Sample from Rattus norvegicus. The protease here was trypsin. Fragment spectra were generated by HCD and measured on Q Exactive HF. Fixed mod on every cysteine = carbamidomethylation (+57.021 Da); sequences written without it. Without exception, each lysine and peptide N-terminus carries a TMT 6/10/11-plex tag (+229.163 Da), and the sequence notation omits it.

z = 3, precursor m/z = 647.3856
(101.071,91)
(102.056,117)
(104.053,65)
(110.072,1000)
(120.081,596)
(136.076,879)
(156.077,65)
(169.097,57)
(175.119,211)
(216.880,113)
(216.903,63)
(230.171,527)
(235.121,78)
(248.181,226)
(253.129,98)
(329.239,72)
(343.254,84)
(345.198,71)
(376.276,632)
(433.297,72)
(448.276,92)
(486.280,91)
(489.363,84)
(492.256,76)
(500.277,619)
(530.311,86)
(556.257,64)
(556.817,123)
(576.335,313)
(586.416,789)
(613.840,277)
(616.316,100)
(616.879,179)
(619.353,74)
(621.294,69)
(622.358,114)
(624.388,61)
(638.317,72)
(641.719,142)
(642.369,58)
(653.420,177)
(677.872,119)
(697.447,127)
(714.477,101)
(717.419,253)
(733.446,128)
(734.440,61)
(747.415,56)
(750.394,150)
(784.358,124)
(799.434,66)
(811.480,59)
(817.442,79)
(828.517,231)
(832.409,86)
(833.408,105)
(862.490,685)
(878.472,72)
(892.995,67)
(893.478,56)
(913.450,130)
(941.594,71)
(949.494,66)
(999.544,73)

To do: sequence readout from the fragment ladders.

Precursor m/z 647.3856 at 3+ works out to 1939.135 Da neutral mass.

y ions in order from the C-terminus, measured from water plus a proton (19.018):
y1 376.276: +357.258 = K(+229.16)
y2 489.363: +113.087 = L/I
y3 586.416: +97.053 = P
y4 714.477: +128.061 = Q
y5 828.517: +114.040 = N
y6 941.594: +113.077 = L/I
Final y -> MH+: 998.55 = an unresolved gap

b series read N-terminus first; origin at a proton (1.007):
b1 329.239: +328.232 = V with the terminal +229.16
b ion 733.446: +404.207 = an unresolved gap
b ion 862.490: +129.044 = E
b ion 999.544: +137.054 = H

Sequence with mass gaps: V[gap 404.207]EHLNQPLK. Each L may be isoleucine.

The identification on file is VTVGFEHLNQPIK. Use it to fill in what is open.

- TVGF: calculated 404.206, observed 404.207
Calculated mass 1939.130 Da; observed 1939.135 Da.

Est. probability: 0.99
Ion assignments:
101.071 immonium Q
102.056 immonium E
110.072 immonium H
120.081 immonium F
230.171 whole tag
329.239 b1+
376.276 y1+
489.363 y2+
500.277 b7++
556.817 b8++
586.416 y3+
613.840 b9++
641.719 prec-NH3+++
677.872 b10++
697.447 y4-NH3+
714.477 y4+
733.446 b5+
747.415 y11-NH3++
811.480 y5-NH3+
828.517 y5+
862.490 b6+
941.594 y6+
999.544 b7+